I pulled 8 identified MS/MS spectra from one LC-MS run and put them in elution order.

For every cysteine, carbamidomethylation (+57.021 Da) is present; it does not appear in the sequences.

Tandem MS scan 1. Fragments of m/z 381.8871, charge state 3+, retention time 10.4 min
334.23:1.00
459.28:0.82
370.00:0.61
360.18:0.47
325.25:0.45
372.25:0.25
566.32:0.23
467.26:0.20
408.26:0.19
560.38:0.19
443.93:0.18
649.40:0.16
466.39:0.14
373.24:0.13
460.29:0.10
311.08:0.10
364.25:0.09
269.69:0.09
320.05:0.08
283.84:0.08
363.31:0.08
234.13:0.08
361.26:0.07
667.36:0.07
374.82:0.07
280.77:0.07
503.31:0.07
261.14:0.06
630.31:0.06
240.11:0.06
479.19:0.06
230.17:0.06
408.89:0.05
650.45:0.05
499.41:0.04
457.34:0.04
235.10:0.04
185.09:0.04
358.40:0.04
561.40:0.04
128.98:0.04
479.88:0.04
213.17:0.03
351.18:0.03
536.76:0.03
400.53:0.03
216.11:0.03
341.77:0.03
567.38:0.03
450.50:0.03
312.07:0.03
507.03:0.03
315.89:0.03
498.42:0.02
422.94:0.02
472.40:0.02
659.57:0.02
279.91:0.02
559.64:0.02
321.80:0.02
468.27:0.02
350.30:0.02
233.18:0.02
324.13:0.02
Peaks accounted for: [(334.23, "b6-H2O++"), (459.28, "y4"), (360.18, "y3"), (566.32, "b5-H2O"), (467.26, "b4-H2O"), (408.26, "y7++"), (560.38, "y5"), (443.93, "y8++"), (460.29, "y4 isotope"), (311.08, "b3-H2O"), (283.84, "b5-H2O++"), (361.26, "y3 isotope"), (261.14, "y2"), (561.40, "y5 isotope"), (567.38, "b5-H2O isotope")]
Best candidate: EQARVTVVNK 0.99

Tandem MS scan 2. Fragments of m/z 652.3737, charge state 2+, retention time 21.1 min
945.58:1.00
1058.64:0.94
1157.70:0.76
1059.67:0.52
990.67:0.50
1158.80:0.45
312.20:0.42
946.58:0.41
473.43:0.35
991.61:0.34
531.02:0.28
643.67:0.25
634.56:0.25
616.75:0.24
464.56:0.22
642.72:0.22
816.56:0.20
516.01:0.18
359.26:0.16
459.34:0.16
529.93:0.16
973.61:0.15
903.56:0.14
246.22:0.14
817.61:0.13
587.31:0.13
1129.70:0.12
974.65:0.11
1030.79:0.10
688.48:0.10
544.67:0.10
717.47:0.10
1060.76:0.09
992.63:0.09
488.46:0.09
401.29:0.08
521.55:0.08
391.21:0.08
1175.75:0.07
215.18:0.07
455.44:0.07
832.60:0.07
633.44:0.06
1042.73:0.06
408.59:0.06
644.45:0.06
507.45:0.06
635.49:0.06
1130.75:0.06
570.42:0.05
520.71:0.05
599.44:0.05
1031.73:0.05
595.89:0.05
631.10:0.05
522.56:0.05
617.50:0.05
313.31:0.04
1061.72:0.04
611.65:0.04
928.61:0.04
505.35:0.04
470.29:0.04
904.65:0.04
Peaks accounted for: [(945.58, "b8"), (1058.64, "b9"), (1157.70, "b10"), (1059.67, "y9"), (1158.80, "b10 isotope"), (946.58, "b8 isotope"), (473.43, "b8++"), (643.67, "precursor-H2O++"), (816.56, "y7"), (359.26, "y3 or y6++"), (529.93, "b9++"), (903.56, "y8"), (246.22, "y2"), (817.61, "y7 isotope"), (587.31, "b5"), (1129.70, "a10"), (688.48, "b6"), (717.47, "y6"), (1060.76, "y9 isotope"), (488.46, "y4 or b4"), (401.29, "b3"), (1042.73, "y9-NH3"), (570.42, "b5-NH3"), (599.44, "y5-NH3"), (595.89, "y10++"), (928.61, "b8-NH3"), (904.65, "y8 isotope")]
Best candidate: IMRSVTQEIVK 0.99

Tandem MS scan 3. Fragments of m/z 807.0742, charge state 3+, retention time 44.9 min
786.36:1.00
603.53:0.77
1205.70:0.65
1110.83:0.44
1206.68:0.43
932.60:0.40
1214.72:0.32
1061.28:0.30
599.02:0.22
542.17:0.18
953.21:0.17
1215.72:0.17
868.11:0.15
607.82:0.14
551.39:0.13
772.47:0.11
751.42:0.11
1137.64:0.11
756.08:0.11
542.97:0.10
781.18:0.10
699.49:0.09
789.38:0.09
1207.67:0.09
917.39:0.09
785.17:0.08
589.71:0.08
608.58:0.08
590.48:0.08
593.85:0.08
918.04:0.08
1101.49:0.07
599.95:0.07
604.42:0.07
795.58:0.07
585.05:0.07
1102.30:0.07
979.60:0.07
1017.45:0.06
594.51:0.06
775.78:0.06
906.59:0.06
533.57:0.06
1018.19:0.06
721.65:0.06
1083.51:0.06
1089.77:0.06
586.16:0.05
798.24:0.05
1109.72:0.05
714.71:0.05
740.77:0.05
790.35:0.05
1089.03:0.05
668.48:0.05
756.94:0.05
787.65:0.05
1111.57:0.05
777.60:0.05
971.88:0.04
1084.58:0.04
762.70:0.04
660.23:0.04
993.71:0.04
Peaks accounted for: [(786.36, "b8"), (603.53, "y10++"), (1205.70, "y10"), (1206.68, "y10 isotope"), (1214.72, "b12"), (599.02, "b12-H2O++"), (953.21, "y17++"), (1215.72, "b12 isotope"), (607.82, "b12++"), (551.39, "b11++"), (751.42, "y6"), (699.49, "b7"), (917.39, "y16++"), (979.60, "y8")]
Best candidate: SAREAALSNNSIPEEVYDNLVK 0.90

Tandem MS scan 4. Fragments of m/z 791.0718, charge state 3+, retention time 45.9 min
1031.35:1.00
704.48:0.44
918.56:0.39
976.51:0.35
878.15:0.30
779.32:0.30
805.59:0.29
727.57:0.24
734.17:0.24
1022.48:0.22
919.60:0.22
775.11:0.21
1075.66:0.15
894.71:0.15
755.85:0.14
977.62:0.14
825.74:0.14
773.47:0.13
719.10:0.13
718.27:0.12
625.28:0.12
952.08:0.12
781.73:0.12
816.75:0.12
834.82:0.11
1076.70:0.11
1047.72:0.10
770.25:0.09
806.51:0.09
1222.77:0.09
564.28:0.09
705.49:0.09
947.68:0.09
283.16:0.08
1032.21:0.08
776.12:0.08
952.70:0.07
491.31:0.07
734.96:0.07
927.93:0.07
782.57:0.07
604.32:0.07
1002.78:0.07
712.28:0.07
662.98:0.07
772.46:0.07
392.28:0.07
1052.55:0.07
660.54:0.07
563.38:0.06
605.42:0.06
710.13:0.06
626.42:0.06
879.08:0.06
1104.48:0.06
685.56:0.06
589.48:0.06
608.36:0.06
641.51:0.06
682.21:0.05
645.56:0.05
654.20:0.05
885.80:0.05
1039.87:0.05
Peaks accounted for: [(1031.35, "y20++"), (704.48, "y6"), (918.56, "y8"), (805.59, "y7"), (727.57, "b14++"), (919.60, "y8 isotope"), (775.11, "b15-H2O++"), (894.71, "y17++"), (825.74, "b16-H2O++"), (625.28, "y11++"), (952.08, "y18++"), (816.75, "y15++"), (834.82, "b16++"), (1047.72, "y9"), (806.51, "y7 isotope"), (705.49, "y6 isotope"), (947.68, "b18++"), (283.16, "a2"), (1002.78, "y19++"), (1052.55, "b10"), (660.54, "y12++"), (710.13, "y13++"), (589.48, "y5-H2O"), (641.51, "b6"), (1039.87, "b20++")]
Best candidate: YFGTDGVRGVANSELTPELAFK 0.99

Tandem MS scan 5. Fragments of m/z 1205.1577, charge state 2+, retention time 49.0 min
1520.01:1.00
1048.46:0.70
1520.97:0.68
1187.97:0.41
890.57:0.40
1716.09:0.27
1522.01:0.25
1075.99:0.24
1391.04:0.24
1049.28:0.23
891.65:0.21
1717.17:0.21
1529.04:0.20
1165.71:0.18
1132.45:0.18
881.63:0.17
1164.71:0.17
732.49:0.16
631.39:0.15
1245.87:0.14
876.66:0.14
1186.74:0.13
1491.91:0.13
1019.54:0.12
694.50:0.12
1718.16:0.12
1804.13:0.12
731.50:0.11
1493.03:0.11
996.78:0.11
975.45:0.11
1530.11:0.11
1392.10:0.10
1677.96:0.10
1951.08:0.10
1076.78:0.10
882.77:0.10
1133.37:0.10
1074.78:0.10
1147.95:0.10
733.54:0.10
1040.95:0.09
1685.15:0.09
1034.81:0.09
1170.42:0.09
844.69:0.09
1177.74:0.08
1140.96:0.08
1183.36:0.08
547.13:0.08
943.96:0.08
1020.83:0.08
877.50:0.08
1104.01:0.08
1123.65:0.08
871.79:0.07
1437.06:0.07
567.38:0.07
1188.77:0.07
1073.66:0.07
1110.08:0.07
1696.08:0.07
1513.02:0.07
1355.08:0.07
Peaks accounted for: [(1520.01, "b14"), (1048.46, "y19++"), (1520.97, "b14 isotope"), (890.57, "y8"), (1716.09, "b16"), (1075.99, "b20++"), (1391.04, "b13"), (891.65, "y8 isotope"), (1717.17, "b16 isotope"), (1529.04, "y14"), (1132.45, "b21++ or y10"), (881.63, "b8"), (1164.71, "b11"), (1245.87, "y11"), (1491.91, "a14"), (1019.54, "y9"), (694.50, "y6"), (1530.11, "y14 isotope"), (1392.10, "b13 isotope"), (882.77, "b8 isotope"), (1685.15, "y15"), (1104.01, "y20-H2O++")]
Best candidate: GQEPITVRPGELLEPVSFEAIK 0.90

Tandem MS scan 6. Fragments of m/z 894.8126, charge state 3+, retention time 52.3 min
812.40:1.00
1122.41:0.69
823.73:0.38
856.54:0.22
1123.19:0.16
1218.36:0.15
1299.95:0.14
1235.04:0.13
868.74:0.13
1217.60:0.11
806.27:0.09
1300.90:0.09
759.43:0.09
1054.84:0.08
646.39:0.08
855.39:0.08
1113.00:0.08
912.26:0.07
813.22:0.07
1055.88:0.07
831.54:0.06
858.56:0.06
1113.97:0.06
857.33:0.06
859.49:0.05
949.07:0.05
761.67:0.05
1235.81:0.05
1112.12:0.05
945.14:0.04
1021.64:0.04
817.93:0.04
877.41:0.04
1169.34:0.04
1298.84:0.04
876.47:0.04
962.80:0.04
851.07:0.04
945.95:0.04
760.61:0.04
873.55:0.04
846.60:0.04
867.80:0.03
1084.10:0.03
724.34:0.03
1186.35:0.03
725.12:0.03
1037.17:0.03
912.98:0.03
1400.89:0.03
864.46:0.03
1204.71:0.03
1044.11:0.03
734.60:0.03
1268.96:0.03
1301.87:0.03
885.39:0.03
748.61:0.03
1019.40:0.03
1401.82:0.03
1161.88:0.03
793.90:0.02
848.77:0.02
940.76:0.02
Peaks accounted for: [(1122.41, "y19++"), (823.73, "y21+++"), (856.54, "y22+++"), (1235.04, "y21++"), (759.43, "y7"), (646.39, "y6"), (831.54, "b14++"), (858.56, "y8"), (945.14, "y16++"), (1021.64, "y9"), (760.61, "y7 isotope"), (1186.35, "y20++")]
Best candidate: DVPKPQEIREILNEYVIGQDQAK 0.90

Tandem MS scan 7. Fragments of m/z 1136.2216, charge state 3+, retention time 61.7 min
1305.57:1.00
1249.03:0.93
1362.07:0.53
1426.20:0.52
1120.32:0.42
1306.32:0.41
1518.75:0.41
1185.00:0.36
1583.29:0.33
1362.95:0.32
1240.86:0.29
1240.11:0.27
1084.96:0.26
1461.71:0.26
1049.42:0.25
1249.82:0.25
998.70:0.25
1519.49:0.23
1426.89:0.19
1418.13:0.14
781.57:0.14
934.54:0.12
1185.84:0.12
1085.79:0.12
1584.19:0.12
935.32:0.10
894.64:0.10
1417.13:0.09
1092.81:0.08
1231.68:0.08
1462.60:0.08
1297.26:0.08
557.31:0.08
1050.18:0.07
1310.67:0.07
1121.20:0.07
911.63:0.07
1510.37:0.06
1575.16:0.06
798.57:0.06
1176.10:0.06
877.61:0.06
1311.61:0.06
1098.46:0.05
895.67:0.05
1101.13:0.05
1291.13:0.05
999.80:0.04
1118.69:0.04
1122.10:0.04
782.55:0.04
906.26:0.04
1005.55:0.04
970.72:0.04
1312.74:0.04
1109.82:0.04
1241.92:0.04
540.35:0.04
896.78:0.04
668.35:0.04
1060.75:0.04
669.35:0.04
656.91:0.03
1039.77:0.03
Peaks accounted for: [(1305.57, "y24++"), (1249.03, "y23++"), (1362.07, "y25++"), (1426.20, "y26++"), (1120.32, "y21++"), (1518.75, "y28++"), (1185.00, "y22++"), (1084.96, "y20++"), (1461.71, "y27++"), (1049.42, "y19++"), (998.70, "y18++"), (934.54, "y16++"), (1417.13, "y26-H2O++ or y26-NH3++"), (557.31, "b5"), (1310.67, "b12"), (911.63, "b8"), (798.57, "b7"), (668.35, "b6-NH3")]
Best candidate: NQENAQLIQEAATGAGSVEAIYNTLERCIDK 0.90

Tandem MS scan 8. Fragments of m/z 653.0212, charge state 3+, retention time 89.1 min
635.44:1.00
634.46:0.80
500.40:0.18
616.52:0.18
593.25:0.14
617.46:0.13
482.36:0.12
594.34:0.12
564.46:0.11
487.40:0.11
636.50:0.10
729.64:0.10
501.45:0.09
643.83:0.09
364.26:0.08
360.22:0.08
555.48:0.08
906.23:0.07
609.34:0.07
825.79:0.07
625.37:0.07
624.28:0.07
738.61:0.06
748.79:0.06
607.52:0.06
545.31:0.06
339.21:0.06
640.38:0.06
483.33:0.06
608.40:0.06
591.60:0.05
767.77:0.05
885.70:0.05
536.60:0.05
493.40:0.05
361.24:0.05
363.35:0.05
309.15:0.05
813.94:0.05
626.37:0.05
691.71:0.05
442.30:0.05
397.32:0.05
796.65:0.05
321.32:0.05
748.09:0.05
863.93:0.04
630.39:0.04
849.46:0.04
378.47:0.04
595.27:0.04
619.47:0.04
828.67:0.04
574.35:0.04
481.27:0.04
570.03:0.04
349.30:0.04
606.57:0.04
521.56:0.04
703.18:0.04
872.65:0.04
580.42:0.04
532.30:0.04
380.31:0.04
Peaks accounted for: [(616.52, "y5"), (729.64, "y6"), (555.48, "b5"), (885.70, "y8"), (442.30, "b4"), (828.67, "y7")]
Best candidate: VNVELTAEESGVLQEVLK 0.90

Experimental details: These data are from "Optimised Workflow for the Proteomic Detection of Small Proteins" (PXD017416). The material is from Bacillus subtilis subsp. subtilis str. 168. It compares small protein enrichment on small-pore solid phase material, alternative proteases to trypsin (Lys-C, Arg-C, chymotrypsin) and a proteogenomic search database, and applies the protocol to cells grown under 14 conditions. Experimental condition: strain: 168 trp+; material: cells (intracellular proteins); extract: Lys-C digest; method: LTQ Orbitrap Elite, CID. The peptides come from proteins digested with trypsin. For these spectra the fragmentation method was CID. Low-resolution MS/MS; allow 0.5 m/z on fragment masses.